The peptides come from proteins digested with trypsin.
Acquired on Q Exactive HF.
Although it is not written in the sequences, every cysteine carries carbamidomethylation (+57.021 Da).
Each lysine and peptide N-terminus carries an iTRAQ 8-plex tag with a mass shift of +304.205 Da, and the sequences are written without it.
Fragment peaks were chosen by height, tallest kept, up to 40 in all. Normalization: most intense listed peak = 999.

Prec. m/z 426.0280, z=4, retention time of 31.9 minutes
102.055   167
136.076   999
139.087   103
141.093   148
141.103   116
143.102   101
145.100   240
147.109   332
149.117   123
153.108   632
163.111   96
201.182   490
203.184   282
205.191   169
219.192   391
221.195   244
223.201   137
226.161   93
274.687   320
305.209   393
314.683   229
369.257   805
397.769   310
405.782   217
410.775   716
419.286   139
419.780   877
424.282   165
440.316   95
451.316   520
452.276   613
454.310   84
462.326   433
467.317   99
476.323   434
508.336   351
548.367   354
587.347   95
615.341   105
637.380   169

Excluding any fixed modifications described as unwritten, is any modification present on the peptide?
Modifications to report: none.

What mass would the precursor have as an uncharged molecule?
1700.083 Da [(m/z − 1.00728) × 4].

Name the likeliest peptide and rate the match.
KTLIEGK [confident]

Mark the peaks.
E immonium 102.06
y1++ 226.16
cleaved tag 305.21
b1++ 369.26
b2-H2O++ 410.78
b2++ 419.78
y1 451.32
b3-H2O++ 467.32
b3++ 476.32
y2 508.34
y3 637.38